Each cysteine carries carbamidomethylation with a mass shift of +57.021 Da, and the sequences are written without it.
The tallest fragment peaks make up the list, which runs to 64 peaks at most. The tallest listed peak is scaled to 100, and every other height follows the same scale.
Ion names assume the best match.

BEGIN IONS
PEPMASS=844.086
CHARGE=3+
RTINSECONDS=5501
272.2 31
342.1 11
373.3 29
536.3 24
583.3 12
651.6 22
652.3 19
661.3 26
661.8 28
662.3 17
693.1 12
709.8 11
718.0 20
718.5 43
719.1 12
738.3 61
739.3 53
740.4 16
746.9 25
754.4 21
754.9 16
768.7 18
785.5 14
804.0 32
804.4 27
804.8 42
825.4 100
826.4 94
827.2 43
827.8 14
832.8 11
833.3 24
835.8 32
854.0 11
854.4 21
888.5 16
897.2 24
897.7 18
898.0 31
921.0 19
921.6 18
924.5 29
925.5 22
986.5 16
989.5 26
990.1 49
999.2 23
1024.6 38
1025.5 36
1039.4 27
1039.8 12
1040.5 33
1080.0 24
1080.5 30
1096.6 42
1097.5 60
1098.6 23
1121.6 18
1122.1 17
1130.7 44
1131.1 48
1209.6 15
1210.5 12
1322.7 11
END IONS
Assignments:
y7	825.4
y6	738.3
y15 2+	804.8
y10	1096.6
b9	1024.6
b15 2+	804.0
y2	272.2
y3	373.3
y8	924.5
y9	1039.4
y4	536.3
b20 2+	1080.0
b17 2+	897.2
b13 2+	718.0
b10	1121.6
y11	1209.6
y11 M+1	1210.5
Sequences that fit:
1) LGIIFHQNTPAELGDVSSDYTPR (99%)
Modifications: none | Calculated monoisotopic mass: 2529.2500 Da | Matched intensity: 32% | Backbone bonds with an ion: 12 of 22 | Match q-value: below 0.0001 | Species: Prymnesium parvum

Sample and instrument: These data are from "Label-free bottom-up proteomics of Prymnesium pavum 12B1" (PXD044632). Sample source (organism): Prymnesium parvum. Conditions of this sample: strain: 12B1; material: lyophilized cell pellet; extract: tryptic peptides (urea/SDS lysate). The proteins had been digested by trypsin. Instrument: Orbitrap Fusion (fragmentation by CID). Fragment tolerance: 0.5 m/z.